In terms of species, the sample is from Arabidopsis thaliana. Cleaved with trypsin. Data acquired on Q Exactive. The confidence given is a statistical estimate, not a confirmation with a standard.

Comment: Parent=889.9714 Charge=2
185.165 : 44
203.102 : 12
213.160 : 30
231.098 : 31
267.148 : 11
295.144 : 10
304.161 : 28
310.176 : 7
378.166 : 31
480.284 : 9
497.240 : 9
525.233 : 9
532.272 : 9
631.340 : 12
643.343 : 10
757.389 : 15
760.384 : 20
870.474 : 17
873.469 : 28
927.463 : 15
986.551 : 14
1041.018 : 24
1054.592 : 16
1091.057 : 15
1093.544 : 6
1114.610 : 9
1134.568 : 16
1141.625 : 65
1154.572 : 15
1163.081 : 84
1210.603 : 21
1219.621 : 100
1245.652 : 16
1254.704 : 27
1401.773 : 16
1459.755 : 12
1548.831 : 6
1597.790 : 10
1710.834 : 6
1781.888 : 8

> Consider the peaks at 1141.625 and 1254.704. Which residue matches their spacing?
Difference 113.079, in line with leucine or isoleucine (L/I) (residue mass 113.084).

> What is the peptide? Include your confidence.
TEFFISALLNYGLYK (prob. 99%)

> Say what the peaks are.
203.102 = a2, 231.098 = b2, 310.176 = y2, 378.166 = b3, 480.284 = y4, 497.240 = a4, 525.233 = b4, 643.343 = y5, 757.389 = y6, 870.474 = y7, 1054.592 = y9, 1141.625 = y10, 1254.704 = y11, 1401.773 = y12, 1548.831 = y13

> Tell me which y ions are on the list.
y2, y4, y5, y6, y7, y9, y10, y11, y12 and y13.

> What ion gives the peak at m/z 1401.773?
The signal at m/z 1401.773 corresponds to y12, namely the last 12 residues (FISALLNYGLYK), charge 1+.